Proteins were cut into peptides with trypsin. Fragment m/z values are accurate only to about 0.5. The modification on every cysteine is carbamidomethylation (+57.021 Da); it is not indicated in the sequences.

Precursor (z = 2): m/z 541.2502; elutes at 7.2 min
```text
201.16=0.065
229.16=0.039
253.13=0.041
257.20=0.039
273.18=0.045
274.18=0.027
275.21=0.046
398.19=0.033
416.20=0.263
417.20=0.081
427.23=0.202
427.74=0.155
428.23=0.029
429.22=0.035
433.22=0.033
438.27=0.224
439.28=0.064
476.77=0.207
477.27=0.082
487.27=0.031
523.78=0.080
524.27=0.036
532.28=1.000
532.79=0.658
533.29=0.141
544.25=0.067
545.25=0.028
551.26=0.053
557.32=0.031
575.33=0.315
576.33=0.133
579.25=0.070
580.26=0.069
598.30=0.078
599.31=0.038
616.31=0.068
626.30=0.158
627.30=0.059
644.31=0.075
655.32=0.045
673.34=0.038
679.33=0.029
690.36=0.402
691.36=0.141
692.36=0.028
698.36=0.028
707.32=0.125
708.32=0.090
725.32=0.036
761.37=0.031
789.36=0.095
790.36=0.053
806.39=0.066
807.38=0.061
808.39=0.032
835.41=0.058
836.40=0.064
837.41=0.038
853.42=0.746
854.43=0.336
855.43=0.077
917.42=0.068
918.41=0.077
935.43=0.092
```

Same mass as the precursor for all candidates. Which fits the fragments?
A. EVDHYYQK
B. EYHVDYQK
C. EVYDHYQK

C = EVYDHYQK. Ion types: b and y; matched: 9 for A, 7 for B and 11 for C.

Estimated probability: 99%
Peak identities:
275.21	y2+
438.27	y3+
575.33	y4+
690.36	y5+
853.42	y6+
427.23	y6++
476.77	y7++
229.16	b2+
644.31	b5+
807.38	b6+
935.43	b7+
257.20	y2-H2O+
557.32	y4-H2O+
673.34	y5-NH3+
835.41	y6-H2O+
836.40	y6-NH3+
626.30	b5-H2O+
789.36	b6-H2O+
917.42	b7-H2O+
918.41	b7-NH3+
201.16	a2+
616.31	a5+
532.28	precursor-H2O++
439.28	y3+ isotope
576.33	y4+ isotope
627.30	b5-H2O+ isotope
691.36	y5+ isotope
790.36	b6-H2O+ isotope
808.39	b6+ isotope
837.41	y6-NH3+ isotope
854.43	y6+ isotope